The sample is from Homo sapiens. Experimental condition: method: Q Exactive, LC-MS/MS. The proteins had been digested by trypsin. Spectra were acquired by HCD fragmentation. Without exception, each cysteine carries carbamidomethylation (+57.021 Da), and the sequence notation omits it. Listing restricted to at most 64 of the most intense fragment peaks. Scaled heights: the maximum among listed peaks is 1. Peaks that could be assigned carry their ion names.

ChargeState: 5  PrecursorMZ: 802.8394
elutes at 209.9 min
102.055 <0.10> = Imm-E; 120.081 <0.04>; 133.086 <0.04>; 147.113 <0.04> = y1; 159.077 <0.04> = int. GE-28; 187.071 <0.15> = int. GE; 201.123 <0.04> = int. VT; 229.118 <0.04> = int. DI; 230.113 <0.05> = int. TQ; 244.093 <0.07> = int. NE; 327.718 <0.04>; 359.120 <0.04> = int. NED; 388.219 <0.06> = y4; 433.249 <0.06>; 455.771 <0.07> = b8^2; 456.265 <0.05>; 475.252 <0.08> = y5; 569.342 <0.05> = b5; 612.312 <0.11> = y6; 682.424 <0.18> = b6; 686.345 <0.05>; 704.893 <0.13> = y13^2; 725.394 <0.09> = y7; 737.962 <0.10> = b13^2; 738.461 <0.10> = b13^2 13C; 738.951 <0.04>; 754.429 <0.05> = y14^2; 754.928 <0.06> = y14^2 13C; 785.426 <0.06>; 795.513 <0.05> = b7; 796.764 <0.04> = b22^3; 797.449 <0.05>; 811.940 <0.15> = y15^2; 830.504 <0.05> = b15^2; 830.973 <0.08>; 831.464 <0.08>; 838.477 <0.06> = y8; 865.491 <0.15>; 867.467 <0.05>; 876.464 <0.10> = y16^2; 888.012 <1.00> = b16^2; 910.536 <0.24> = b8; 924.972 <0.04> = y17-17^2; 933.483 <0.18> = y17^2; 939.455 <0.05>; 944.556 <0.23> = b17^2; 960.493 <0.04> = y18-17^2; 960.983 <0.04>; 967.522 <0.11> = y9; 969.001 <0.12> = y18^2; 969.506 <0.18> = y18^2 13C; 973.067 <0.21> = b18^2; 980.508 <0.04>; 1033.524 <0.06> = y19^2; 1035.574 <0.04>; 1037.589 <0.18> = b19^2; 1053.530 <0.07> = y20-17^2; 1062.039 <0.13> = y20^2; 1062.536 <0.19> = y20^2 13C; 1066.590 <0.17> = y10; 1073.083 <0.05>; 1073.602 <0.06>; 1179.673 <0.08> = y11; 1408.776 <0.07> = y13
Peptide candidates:
1. LARDILIDPIRVVQGDIGEANEDVTQIVEILHSGPSK (99%)
Modifications: none | Chemical formula: C175H293N49O58 | Organism: Homo sapiens | Observed mass: 4009.161 Da